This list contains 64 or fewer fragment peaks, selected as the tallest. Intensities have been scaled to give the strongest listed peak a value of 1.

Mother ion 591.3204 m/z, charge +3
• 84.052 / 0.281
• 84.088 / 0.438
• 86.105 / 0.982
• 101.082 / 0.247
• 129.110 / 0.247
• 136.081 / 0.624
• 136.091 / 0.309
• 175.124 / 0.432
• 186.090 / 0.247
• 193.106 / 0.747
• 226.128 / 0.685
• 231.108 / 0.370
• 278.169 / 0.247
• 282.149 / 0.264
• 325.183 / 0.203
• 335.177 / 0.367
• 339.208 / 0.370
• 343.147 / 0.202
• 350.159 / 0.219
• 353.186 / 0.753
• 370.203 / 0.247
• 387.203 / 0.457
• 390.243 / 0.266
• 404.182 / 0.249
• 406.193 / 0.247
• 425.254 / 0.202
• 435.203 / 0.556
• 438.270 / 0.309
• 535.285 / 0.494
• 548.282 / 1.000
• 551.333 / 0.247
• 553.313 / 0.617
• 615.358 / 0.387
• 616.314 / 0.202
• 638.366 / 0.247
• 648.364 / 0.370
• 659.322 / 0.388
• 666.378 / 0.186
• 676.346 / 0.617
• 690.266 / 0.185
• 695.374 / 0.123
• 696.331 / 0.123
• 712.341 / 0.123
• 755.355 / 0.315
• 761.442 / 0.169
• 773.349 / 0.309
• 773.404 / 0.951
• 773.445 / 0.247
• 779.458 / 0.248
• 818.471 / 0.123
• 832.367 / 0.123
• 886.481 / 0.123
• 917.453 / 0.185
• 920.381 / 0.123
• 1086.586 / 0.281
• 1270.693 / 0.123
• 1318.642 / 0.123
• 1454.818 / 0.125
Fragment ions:
  435.203 y3
  548.282 y4
  676.346 y5
  773.404 y6
  387.203 y6^2+
  1086.586 y9
  1270.693 y11
  1454.818 y13
  886.481 b9
  659.322 y5-17
  535.285 y9-17^2+
Peptide matches: {"GYPPSALSLLPQLMER": "99%"}
PTMs: none | Formula: C80H130N20O23S | Mass error: +3.1 ppm | Bonds covered: 8 of 15 | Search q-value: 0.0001 | Protein match: Flagellum-specific ATP synthase (fliI, O07025) | Position in protein: 277-292 | Taxon: Helicobacter pylori | Neutral mass: 1770.939 Da | Residues the ladder does not order: G1-P3, P4-S5, A6-L7, S8-L9, M14-R16

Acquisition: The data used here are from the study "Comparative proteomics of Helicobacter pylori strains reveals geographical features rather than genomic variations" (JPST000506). Cleaved with trypsin.